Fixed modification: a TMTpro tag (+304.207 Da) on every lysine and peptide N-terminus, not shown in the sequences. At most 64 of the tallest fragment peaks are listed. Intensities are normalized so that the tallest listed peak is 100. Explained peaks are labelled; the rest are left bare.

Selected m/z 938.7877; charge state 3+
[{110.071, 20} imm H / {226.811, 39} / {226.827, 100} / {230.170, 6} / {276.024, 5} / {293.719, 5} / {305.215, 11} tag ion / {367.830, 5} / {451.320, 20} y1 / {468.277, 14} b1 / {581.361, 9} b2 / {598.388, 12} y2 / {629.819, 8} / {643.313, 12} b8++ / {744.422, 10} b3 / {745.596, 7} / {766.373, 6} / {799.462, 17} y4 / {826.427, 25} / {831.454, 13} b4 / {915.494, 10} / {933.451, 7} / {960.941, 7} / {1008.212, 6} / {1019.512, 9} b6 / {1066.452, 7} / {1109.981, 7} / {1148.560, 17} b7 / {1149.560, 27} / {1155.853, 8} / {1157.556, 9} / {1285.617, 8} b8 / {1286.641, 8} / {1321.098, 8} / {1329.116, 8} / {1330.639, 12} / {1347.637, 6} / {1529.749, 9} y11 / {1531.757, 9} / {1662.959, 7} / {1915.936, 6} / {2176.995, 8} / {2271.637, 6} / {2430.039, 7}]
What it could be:
#1 YLYSMGEHPSTSDQDNSFK, very strong
Modifications: only the fixed ones
Error: -1.8 ppm
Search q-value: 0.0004
Residues whose order the peaks leave open: M5-G6, P9-D15, N16-S17

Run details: Enzymatic digestion was performed using trypsin. Spectra were acquired on Orbitrap Fusion Lumos.